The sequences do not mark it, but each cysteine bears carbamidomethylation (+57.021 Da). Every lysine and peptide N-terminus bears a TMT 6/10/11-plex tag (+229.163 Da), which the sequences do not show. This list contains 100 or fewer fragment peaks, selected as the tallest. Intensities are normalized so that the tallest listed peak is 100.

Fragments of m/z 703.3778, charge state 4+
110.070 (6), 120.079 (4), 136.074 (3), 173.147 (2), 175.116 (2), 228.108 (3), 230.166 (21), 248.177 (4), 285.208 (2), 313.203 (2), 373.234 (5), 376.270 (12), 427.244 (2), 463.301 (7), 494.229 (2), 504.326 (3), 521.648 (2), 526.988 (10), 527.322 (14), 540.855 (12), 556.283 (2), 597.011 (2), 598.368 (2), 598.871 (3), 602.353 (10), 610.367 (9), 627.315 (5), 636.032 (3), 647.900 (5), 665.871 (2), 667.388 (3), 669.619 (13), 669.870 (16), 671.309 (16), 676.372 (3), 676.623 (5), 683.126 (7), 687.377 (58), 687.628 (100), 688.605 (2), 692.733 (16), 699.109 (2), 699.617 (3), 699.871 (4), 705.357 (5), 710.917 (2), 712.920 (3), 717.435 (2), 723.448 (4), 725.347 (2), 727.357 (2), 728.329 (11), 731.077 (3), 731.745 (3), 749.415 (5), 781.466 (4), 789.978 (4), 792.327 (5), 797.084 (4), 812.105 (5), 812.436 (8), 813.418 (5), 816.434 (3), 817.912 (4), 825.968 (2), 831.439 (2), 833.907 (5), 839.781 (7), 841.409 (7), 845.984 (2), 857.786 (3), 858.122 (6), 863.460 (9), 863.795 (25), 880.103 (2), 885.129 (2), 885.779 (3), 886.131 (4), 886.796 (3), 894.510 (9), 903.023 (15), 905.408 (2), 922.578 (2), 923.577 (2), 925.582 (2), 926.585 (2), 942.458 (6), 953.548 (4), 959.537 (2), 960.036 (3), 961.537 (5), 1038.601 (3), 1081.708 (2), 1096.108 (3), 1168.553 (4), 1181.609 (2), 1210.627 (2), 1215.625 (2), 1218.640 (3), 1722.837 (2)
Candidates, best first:
1. M[Oxidation]NEDGLTPEQRVDKIFSK (confidence 99%)
Modified residues: oxidation on M1; Precursor error: -15.3 ppm; Share of listed intensity explained: 62%; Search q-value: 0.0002; Source protein: Visinin-like protein 1 (Vsnl1, P62761); Position in protein: 140-157; Taxon: Mus musculus; Stretches of unproven order: N2-E3, P8-E9, Q10-R11
Peak labels: y1+ +K (376.270), y2+ +S (463.301), y3+ +F (610.367), y4+ +I (723.448), y5++ +K (540.855), y6++ +D (598.368), y7++ +V (647.900), y9++ +QR (789.978), y9+++ (526.988), y11++ +PE (903.023), y11+++ (602.353), y12++ +T (953.548), y12+++ (636.032), y14++ +GL (1038.601), y14+++ (692.733), y15++ +D (1096.108), y15+++ (731.077), y17+++ +NE (812.105), b5+ (792.327), b6+ +L (905.408), y8-NH3++ (717.435), y9-NH3++ (781.466), y10-NH3++ (845.984), y11-NH3++ (894.510), b2-CH4SO+ (427.244), b3-CH4SO+ (556.283), b4-CH4SO+ (671.309), b5-CH4SO+ (728.329), b6-CH4SO+ (841.409), b7-CH4SO+ (942.458), b9-CH4SO+ (1168.553), precursor-CH4SO++++ (687.377), int. PEQRVD (725.347), Imm-F (120.079), tag ion (230.166), y9+++ 13C (527.322), y6++ 13C (598.871), precursor-CH4SO++++ 13C (687.628), y17+++ 13C (812.436)

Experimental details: The sample derives from Mus musculus. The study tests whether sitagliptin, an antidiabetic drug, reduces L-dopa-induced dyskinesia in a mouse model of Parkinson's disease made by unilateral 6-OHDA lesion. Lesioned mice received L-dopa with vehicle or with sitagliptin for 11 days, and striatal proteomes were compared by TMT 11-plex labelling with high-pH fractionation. Recorded for this sample: run type: fraction series; material: striatum; mixed conditions: vehicle + L-dopa and sitagliptin + L-dopa; fraction: fraction 07. Proteolysis was carried out with trypsin. Precursors were fragmented using HCD; instrument: Orbitrap Exploris 240.